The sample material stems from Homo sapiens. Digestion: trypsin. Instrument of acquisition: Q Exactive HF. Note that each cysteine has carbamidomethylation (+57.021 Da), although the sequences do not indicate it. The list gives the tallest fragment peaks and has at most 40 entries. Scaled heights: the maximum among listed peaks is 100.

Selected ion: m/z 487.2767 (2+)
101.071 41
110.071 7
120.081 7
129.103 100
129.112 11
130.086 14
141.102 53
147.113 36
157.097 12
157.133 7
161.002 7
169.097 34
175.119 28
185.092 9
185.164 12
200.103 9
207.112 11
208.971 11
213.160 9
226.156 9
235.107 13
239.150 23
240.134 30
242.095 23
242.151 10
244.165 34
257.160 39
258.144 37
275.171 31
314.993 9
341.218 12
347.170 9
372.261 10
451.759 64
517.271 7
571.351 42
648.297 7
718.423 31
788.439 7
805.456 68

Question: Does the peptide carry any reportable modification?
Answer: The answer is no.

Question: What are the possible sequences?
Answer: APSFAQKPK (0.99)

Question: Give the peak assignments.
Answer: 101.071 = imm. Q, 120.081 = imm. F, 129.103 = y1-H2O, 130.086 = y1-NH3, 141.102 = a2, 147.113 = y1, 157.097 = int. PS-CO, 169.097 = b2, 185.092 = int. PS, 200.103 = int. AQ, 207.112 = int. SF-CO, 226.156 = y2-H2O, 235.107 = int. SF, 242.151 = y4-NH3²⁺, 244.165 = y2, 257.160 = int. QK, 347.170 = int. FAQ, 372.261 = y3, 451.759 = y8²⁺, 571.351 = y5, 718.423 = y6, 805.456 = y7

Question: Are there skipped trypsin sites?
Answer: Zero missed sites.